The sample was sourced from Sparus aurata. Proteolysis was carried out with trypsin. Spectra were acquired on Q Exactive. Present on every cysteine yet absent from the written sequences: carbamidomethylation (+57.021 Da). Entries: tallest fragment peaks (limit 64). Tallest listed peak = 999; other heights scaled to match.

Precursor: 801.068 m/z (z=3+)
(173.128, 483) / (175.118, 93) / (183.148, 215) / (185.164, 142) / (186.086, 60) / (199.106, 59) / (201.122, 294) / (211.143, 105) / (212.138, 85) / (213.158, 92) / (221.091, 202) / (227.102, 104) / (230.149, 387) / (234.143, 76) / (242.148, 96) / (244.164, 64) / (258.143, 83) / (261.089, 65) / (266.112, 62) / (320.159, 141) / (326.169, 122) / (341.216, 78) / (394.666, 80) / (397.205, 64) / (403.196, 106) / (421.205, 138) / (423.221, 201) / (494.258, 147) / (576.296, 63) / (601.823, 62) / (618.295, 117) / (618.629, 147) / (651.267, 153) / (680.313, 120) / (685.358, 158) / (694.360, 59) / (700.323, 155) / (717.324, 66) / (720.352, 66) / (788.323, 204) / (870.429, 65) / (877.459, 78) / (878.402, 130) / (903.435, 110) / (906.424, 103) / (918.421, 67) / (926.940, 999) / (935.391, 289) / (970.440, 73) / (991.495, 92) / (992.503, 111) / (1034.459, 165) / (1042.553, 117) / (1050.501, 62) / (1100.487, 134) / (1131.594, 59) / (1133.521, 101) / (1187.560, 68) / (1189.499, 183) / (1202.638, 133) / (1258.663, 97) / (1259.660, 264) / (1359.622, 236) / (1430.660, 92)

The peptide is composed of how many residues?
A total of 21 residues.

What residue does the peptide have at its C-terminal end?
The residue is arginine (R).

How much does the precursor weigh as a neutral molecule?
Result 2400.182 Da; calc: (m/z − 1.00728) × 3.

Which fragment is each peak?
y1 (175.118), b2 (221.091), int GVT (258.143), b3 (320.159), int PLD (326.169), y6++ (394.666), int PLDA (397.205), b4-H2O (403.196), b4 (421.205), int PPLD (423.221), int PPLDA (494.258), y5 (651.267), y11++ (680.313), y6 (788.323), y16-NH3++ (918.421), y16++ (926.940), y7 (935.391), y8 (1034.459), b10 (1042.553), y9 (1133.521), y11 (1359.622), y12 (1430.660)

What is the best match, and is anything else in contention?
YGVTKPPLDAPEVVFHCQMGR - 99%

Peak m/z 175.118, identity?
The m/z 175.118 peak is y1, meaning the last residue (R), charge 1+.

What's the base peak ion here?
At m/z 926.940: y16++, corresponding to the last 16 residues (PPLDAPEVVFHCQMGR), charge 2+.